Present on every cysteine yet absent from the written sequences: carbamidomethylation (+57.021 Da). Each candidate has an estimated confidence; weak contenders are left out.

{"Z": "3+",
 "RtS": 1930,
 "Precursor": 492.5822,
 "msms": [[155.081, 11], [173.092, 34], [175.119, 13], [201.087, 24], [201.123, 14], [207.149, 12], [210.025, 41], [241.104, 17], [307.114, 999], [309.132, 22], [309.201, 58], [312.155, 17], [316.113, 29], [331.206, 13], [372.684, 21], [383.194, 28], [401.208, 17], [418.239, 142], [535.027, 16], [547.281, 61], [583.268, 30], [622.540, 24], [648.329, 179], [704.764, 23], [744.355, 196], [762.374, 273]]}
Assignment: AEDITAINTESGVR (prob. 99%)
Mass error: -1.1 ppm | Matched intensity: 44% | Cleavages seen: 8 of 13 | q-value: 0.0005 | Observed mass: 1474.725 Da
Peak annotations: y1 = 175.119 | y3 = 331.206 | y4 = 418.239 | y5 = 547.281 | y6 = 648.329 | y7 = 762.374 | b2 = 201.087 | b3 = 316.113 | y7-H2O = 744.355 | y7-H2O²⁺ = 372.684 | b6-H2O = 583.268 | a2 = 173.092

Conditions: Digestion was done with trypsin. Mass spectrometer: Q Exactive.